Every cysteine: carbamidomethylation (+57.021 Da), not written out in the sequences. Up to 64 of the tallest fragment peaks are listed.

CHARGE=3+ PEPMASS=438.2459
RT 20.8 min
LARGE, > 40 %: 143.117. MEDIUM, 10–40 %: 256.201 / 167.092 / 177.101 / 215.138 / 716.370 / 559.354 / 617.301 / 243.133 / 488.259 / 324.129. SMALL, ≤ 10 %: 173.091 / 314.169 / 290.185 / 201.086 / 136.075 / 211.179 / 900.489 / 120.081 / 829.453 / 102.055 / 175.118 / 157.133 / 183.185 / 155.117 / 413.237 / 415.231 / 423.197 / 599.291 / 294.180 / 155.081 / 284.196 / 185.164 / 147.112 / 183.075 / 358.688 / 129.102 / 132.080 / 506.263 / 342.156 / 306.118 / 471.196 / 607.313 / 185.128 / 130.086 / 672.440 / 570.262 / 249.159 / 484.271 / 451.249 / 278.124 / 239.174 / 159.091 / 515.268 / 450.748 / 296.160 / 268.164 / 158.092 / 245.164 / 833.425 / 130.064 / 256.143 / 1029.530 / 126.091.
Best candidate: VLAEALRGQAER, probability 90%
Modified residues: none | Chemical formula: C55H97N19O18 | Monoisotopic mass: 1311.7259 Da | Precursor error: -7.6 ppm | Backbone bonds with an ion: 5 of 11 | Neutral mass: 1311.716 Da
Peak annotations: 102.055: imm E | 158.092: y1-NH3 | 175.118: y1 | 185.164: a2 | 256.201: a3 | 284.196: b3 | 314.169: int(LAE) | 358.688: y6++ | 413.237: b4 | 415.231: y7++ | 450.748: y8++ | 484.271: b5 | 506.263: y9-H2O++ | 515.268: y9++ | 716.370: y6 | 829.453: y7 | 900.489: y8 | 1029.530: y9

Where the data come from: The proteins underwent trypsin digestion. Acquisition details: instrument Q Exactive HF, fragmentation HCD.